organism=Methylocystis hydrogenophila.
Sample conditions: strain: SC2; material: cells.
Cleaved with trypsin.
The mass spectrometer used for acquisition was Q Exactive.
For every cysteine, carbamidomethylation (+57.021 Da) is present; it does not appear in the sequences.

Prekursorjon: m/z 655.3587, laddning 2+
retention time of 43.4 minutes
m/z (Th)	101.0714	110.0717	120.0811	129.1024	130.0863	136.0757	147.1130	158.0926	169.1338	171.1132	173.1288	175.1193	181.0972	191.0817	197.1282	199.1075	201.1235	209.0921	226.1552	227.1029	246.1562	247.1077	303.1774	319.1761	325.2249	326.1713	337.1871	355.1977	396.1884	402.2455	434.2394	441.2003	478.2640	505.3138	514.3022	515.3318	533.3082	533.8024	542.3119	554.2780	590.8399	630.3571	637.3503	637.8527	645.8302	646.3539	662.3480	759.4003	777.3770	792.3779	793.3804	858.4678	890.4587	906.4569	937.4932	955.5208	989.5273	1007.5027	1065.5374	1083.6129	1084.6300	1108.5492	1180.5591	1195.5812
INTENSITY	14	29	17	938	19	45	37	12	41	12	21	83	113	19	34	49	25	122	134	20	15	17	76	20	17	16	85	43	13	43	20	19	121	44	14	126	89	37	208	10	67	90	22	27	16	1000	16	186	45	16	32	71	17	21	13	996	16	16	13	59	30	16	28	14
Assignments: y1-17 at 158.0926; int(PV-28) at 169.1338; y1 at 175.1193; int(PV) at 197.1282; a2 at 199.1075; b2-18 at 209.0921; int(PK) at 226.1552; b2 at 227.1029; y2 at 246.1562; y3 at 303.1774; int(KPV) at 325.2249; int(PVE) at 326.1713; b3-18 at 337.1871; b3 at 355.1977; y4 at 402.2455; b4-18 at 434.2394; int(PVED) at 441.2003; y9^2 at 478.2640; y5 at 515.3318; b5-18 at 533.3082; y10-17^2 at 533.8024; y10^2 at 542.3119; int(PVEDI) at 554.2780; y11^2 at 590.8399; y6 at 630.3571; precursor-18^2 at 646.3539; b6-18 at 662.3480; y7 at 759.4003; b7-18 at 777.3770; y8 at 858.4678; b8-18 at 890.4587; y9 at 955.5208; b9-18 at 989.5273; y10 at 1083.6129
Best candidate: EPKPVEDIVGAR (secure)
Calculated monoisotopic mass: 1308.7038 Da
Bond coverage: 11 of 11
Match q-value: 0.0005
Protein: Aconitate hydratase (acnA, A0ABX6EJ83)
Precursor neutral mass: 1308.703 Da
Stretches of unproven order: none